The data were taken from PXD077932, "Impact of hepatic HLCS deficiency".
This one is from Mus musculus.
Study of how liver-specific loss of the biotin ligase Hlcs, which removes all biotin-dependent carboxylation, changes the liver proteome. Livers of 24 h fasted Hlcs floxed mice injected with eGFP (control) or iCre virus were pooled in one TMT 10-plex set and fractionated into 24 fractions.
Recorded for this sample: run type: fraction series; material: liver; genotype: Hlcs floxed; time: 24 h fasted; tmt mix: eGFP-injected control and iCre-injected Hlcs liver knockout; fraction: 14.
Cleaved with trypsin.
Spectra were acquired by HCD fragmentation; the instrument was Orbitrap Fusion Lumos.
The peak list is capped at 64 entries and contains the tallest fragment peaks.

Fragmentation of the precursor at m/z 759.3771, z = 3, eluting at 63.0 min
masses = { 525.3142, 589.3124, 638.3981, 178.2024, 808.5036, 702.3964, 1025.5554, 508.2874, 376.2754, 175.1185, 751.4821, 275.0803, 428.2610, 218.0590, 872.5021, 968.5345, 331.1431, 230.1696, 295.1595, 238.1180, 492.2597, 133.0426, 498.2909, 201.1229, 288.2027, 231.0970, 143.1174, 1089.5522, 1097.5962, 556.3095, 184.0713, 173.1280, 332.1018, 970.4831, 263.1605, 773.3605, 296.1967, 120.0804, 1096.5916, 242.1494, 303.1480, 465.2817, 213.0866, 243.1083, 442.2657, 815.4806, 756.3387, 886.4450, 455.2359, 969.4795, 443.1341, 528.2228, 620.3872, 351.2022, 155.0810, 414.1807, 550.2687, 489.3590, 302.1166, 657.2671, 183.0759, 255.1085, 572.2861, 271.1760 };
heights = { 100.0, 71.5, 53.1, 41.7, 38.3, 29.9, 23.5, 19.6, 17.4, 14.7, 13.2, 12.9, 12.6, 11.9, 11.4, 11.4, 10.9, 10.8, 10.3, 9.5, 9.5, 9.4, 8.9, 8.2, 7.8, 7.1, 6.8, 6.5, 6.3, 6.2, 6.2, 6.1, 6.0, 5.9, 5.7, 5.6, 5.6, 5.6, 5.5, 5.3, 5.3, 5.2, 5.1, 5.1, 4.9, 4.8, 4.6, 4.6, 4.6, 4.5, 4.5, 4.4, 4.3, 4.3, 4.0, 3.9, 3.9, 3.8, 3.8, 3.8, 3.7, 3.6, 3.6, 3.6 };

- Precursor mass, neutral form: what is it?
  From (m/z − 1.00728) × 3 we get 2275.109 Da.

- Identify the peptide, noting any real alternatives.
    LSLQNC[Carbamidomethyl]GLTEAGC[Carbamidomethyl]GILPGM[Oxidation]LR (confidence 0.95)

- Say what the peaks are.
  133.0426 immonium C(cam), 173.1280 a(2), 175.1185 y(1), 201.1229 b(2), 238.1180 y(4)-NH3^2, 263.1605 y(5)-CH4SO^2, 271.1760 y(2)-NH3, 275.0803 GC[Carbamidomethyl]G internal, 288.2027 y(2), 295.1595 y(5)^2, 296.1967 b(3)-H2O, 302.1166 PGM[Oxidation] internal, 331.1431 C[Carbamidomethyl]GL internal, 332.1018 NC[Carbamidomethyl]G internal, 428.2610 y(4)-CH4SO, 442.2657 b(4), 492.2597 y(4), 525.3142 y(5)-CH4SO, 556.3095 b(5), 572.2861 y(5)-NH3, 589.3124 y(5), 638.3981 y(6)-CH4SO, 702.3964 y(6), 751.4821 y(7)-CH4SO, 756.3387 b(7)-NH3, 773.3605 b(7), 808.5036 y(8)-CH4SO, 815.4806 y(7), 872.5021 y(8), 886.4450 b(8), 968.5345 y(9)-CH4SO, 969.4795 b(9)-H2O, 1025.5554 y(10)-CH4SO, 1089.5522 y(10), 1096.5916 y(11)-CH4SO, 1097.5962 y(11)-CH4SO M+1